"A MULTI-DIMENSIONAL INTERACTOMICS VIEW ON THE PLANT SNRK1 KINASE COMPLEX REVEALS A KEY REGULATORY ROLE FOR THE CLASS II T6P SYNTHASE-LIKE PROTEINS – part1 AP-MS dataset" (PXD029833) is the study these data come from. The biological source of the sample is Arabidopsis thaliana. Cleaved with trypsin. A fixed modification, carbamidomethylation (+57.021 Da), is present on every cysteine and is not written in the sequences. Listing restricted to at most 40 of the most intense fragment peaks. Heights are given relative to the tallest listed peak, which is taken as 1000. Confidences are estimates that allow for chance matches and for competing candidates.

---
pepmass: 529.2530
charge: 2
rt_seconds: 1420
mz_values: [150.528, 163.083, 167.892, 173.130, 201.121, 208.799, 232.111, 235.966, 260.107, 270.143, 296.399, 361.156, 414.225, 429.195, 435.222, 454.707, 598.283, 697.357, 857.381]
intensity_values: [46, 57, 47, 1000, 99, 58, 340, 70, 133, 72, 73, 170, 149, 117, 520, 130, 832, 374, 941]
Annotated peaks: 173.130 -> a2, 201.121 -> b2, 232.111 -> int(CV-CO), 260.107 -> int(CV), 361.156 -> b3, 429.195 -> y8²⁺, 435.222 -> y5, 598.283 -> y6, 697.357 -> y7, 857.381 -> y8
Top candidate: SICVYGGSSK
Assignment confidence: 0.90
Close rivals: n/a
Modifications: only the fixed ones
Molecular formula: C44H72N12O16S
Order not fixed by the main ion series: S1-I2, G6-K10